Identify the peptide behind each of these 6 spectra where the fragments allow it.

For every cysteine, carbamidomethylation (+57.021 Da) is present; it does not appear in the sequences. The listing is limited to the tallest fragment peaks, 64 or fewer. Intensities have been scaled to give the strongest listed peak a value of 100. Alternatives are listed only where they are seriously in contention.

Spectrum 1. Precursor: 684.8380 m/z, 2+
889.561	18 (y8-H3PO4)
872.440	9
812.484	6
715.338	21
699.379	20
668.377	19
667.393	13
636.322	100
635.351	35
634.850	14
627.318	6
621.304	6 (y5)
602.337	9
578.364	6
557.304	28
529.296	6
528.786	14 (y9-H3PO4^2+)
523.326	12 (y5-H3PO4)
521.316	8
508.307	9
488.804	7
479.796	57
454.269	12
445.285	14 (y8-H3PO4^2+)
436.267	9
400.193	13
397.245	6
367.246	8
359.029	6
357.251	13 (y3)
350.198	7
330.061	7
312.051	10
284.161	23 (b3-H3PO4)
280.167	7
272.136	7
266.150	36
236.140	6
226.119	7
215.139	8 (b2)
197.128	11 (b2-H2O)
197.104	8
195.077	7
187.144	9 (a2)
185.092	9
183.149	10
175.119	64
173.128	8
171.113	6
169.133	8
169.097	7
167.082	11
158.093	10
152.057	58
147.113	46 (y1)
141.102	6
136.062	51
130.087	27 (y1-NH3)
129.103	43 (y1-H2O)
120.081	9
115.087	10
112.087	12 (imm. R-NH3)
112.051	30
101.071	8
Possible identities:
#1 LTS[Phospho]PIRPS[Phospho]PIK (90%)
#2 LT[Phospho]SPIRPS[Phospho]PIK (5%)
Mods: phosphorylation on S3 and phosphorylation on S8 | Elemental formula: C55H99N15O21P2 | Cleavages seen: 4 of 10 | Species: Neurospora crassa | Stretches of unproven order: L1-T2, S3-R6, P7-S8, P9-I10

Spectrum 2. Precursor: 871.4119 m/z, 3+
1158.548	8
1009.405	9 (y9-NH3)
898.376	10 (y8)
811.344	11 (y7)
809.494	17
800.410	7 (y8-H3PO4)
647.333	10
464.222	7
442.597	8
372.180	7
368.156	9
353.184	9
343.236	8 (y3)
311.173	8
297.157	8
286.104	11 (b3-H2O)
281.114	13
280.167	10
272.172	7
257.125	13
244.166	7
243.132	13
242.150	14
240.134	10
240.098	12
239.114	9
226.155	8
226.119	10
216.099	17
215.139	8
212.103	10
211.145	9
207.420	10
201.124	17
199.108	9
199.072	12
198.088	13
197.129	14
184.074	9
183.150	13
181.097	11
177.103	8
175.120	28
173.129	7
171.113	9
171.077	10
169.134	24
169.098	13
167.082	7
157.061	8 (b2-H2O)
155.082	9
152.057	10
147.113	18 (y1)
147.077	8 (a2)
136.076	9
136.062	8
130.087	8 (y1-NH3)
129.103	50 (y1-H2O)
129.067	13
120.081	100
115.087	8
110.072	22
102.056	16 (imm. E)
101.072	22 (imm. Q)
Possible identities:
#1 SSESTLEELQQQLLQSGPM[Oxidation]S[Phospho]PVK (55%)
#2 other (45%)

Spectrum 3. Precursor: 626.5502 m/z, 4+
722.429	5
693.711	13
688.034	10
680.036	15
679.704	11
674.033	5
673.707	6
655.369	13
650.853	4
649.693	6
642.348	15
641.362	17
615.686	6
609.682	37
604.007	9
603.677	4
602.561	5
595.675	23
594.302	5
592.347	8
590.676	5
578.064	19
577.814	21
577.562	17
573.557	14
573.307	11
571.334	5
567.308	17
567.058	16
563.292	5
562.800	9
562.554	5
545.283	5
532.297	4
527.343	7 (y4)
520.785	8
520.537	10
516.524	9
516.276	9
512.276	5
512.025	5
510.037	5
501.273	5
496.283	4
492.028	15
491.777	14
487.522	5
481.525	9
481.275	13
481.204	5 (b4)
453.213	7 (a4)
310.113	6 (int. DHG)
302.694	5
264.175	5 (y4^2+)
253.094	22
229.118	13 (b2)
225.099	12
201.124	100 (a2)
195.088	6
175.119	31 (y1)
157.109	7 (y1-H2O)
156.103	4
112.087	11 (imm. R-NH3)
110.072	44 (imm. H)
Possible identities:
#1 DIDHGMISVRPPS[Phospho]RPAS[Phospho]PVRR (35%)
#2 DIDHGMIS[Phospho]VRPPSRPAS[Phospho]PVRR (20%)
#3 other (45%)

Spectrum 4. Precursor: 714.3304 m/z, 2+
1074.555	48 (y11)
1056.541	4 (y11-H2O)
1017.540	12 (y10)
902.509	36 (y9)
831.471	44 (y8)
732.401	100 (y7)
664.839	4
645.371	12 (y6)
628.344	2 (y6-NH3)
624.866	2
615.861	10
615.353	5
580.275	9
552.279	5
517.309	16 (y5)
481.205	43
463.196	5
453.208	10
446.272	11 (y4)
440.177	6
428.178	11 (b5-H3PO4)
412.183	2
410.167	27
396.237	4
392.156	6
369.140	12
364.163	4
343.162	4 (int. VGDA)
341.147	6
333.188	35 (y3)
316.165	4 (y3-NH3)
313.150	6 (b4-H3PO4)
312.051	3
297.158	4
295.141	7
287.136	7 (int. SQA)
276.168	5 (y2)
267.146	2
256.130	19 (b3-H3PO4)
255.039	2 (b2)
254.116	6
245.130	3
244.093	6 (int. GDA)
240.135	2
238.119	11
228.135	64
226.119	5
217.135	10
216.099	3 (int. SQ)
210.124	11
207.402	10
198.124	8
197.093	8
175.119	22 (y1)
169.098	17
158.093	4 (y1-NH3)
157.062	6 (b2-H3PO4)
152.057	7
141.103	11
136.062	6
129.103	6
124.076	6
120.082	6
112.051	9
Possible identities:
#1 SS[Phospho]VGDAVSQAIGTR (65%)
#2 S[Phospho]SVGDAVSQAIGTR (35%)
Species: Neurospora crassa

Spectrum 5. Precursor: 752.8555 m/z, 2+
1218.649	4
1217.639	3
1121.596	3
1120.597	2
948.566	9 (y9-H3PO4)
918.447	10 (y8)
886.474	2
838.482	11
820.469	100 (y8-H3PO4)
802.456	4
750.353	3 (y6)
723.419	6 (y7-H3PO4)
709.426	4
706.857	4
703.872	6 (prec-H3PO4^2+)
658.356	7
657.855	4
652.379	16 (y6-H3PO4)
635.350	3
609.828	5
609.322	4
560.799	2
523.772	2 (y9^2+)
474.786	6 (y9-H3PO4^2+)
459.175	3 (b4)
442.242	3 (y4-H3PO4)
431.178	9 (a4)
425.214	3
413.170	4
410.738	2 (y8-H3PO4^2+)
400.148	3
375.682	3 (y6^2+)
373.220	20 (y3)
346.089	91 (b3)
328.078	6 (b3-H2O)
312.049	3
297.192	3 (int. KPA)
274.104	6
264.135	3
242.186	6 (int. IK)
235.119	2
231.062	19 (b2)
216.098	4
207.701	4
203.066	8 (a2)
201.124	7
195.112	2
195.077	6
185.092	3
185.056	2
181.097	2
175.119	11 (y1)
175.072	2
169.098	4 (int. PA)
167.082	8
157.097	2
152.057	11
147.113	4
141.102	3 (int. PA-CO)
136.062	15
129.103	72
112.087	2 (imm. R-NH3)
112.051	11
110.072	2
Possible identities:
#1 DDDIKPAPLS[Phospho]PTR (99%)
Mods: phosphorylation on S10 | Elemental formula: C61H102N17O25P | Cleavages seen: 7 of 12 | Species: Neurospora crassa | Stretches of unproven order: P6-A7, P8-S10, P11-T12

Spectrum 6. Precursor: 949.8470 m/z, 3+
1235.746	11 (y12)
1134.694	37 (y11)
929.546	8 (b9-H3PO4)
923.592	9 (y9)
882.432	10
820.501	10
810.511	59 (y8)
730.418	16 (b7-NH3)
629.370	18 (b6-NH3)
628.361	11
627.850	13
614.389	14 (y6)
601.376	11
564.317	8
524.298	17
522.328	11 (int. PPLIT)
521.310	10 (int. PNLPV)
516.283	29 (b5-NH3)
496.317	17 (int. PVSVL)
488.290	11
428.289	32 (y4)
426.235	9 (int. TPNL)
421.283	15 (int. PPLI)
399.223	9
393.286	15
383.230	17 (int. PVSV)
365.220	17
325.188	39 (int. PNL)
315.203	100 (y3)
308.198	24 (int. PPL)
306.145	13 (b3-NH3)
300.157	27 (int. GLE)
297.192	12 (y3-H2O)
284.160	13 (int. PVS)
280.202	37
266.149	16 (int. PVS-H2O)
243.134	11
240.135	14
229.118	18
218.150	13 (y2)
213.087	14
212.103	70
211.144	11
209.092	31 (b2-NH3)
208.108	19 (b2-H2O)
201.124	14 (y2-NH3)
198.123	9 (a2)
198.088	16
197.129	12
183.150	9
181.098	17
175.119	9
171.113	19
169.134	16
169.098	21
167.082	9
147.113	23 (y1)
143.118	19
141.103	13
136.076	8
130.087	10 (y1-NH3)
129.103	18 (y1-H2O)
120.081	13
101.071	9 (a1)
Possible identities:
#1 QPPPLITS[Phospho]LQSAGLETPNLPVSVLPAK (50%)
#2 QPPPLITSLQS[Phospho]AGLETPNLPVSVLPAK (20%)
#3 QPPPLIT[Phospho]SLQSAGLETPNLPVSVLPAK (10%)
#4 QPPPLITSLQSAGLET[Phospho]PNLPVSVLPAK (10%)
Species: Neurospora crassa

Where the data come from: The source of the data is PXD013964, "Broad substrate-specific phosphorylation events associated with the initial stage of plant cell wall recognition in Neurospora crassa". The sample originates from Neurospora crassa. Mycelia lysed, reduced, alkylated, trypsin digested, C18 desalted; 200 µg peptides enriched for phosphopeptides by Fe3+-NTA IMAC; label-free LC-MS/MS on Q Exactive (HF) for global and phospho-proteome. The proteins had been digested by trypsin.